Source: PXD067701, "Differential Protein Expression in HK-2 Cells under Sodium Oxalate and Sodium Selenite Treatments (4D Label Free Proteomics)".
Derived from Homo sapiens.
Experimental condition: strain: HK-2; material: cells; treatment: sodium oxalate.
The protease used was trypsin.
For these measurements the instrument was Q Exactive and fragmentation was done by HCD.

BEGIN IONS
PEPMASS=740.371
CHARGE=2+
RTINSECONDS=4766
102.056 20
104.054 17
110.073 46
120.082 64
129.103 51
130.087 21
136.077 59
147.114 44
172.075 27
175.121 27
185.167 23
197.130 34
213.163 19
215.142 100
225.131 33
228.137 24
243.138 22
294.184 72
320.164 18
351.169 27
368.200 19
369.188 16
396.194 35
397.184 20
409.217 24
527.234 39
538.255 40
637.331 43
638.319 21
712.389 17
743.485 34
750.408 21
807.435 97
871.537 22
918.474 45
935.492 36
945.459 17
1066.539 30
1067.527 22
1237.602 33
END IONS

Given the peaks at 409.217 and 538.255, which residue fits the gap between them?
Subtraction gives 129.038, which matches the residue mass of glutamate (E) (129.043).

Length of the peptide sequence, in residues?
13 amino acid residues.

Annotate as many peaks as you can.
215.14 a2; 807.44 y7; 294.18 y2; 120.08 imm(F); 129.10 y1-H2O; 918.47 y8-NH3; 147.11 y1; 637.33 y5; 538.26 y4; 527.23 b5-H2O; 935.49 y8; 396.19 b4-H2O; 1237.60 y11; 1066.54 y9; 172.08 int(GN); 409.22 y3; 185.17 int(LV-CO); 243.14 b2; 750.41 y6; 130.09 y1-NH3; 102.06 a1; 213.16 int(LV); 104.05 imm(M)

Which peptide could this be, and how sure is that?
ELGNMQGLVEDFK
P(correct): 99%

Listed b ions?
b2.

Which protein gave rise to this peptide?
Keratin, type II cytoskeletal 8 (KRT8, P05787), residues 164 to 176.

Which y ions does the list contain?
y1, y2, y3, y4, y5, y6, y7, y8, y9 and y11.